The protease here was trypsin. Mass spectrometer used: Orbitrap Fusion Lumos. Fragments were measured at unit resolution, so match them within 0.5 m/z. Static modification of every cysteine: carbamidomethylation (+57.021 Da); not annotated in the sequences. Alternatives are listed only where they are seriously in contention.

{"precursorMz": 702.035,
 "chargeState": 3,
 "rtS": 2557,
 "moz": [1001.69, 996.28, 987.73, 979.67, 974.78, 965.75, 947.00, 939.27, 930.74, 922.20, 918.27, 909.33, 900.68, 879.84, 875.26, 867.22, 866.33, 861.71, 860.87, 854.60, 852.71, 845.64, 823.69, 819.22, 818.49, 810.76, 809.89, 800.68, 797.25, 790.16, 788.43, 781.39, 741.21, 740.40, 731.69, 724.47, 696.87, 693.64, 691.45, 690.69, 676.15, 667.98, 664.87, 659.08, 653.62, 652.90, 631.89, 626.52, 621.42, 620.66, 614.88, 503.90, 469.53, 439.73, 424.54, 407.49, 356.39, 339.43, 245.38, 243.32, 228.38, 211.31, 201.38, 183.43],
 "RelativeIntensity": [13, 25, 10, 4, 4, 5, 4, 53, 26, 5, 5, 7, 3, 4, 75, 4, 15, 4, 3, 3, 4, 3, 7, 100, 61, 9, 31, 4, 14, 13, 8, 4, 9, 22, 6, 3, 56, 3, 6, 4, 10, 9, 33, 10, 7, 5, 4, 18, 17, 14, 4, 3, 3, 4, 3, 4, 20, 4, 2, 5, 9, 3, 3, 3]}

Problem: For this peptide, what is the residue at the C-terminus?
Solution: Arginine, written R.

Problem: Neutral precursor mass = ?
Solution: Neutral mass: 2103.083 Da; formula: (m/z − 1.00728) × 3.

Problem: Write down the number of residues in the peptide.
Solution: 17 amino acid residues.

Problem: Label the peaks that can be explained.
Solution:
- y10^2, 676.15
- y12^2, 790.16
- y13^2, 818.49
- y14^2, 875.26
- y15^2, 939.27
- y15^3, 626.52
- y16^2, 996.28
- b2, 228.38
- b3, 356.39
- y11^2 or b13-H2O^2, 740.40

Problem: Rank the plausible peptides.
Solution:
* LNQIGVENTEENRRLYR	99%

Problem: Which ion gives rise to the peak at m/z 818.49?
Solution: You are looking at y13^2 at m/z 818.49, which corresponds to the last 13 residues (GVENTEENRRLYR), charge 2+.